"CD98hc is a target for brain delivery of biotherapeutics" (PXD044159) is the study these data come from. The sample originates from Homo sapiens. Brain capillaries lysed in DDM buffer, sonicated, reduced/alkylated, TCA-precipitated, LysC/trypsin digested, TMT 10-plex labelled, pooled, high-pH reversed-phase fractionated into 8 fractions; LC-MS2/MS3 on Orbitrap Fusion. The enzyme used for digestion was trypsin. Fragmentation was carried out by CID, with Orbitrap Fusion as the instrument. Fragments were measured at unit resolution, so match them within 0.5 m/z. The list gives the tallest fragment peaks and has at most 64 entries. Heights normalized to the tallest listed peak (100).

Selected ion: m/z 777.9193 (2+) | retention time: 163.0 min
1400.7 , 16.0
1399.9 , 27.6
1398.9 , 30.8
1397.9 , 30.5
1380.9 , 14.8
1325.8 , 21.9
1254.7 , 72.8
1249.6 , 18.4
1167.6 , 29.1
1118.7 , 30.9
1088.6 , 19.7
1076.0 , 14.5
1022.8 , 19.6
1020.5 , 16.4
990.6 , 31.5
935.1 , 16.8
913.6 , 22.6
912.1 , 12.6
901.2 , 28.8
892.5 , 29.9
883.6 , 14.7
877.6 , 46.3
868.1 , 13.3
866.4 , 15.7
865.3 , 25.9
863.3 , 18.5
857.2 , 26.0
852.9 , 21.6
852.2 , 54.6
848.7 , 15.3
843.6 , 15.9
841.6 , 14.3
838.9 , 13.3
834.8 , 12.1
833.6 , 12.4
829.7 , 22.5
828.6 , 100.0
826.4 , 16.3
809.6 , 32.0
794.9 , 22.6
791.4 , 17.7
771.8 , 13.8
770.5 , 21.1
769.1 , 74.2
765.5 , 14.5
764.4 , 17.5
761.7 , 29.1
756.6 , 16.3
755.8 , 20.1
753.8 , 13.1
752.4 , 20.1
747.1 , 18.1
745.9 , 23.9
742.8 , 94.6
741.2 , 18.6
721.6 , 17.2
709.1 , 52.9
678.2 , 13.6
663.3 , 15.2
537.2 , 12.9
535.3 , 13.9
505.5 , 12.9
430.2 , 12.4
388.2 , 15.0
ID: [TMT6plex]-ASFQTLIQMMR (0.99)
Mods: a TMT 6/10/11-plex tag on the N-terminus
Elemental formula: C65[13C]4H116N17[15N]O18S2
Calculated mass: 1553.8261 Da
Precursor error: -1.3 ppm
Share of listed intensity explained: 28%
Cleavages seen: 10 of 10
Organism: Homo sapiens
Precursor neutral mass: 1553.824 Da
Order not shown by the fragments: none
Peak identities: 791.4 = y6+, 892.5 = y7+, 1020.5 = y8+, 1167.6 = y9+, 1254.7 = y10+, 388.2 = b2+, 535.3 = b3+, 663.3 = b4+, 764.4 = b5+, 877.6 = b6+, 990.6 = b7+, 1118.7 = b8+, 1249.6 = b9+, 1380.9 = b10+, 769.1 = precursor-H2O++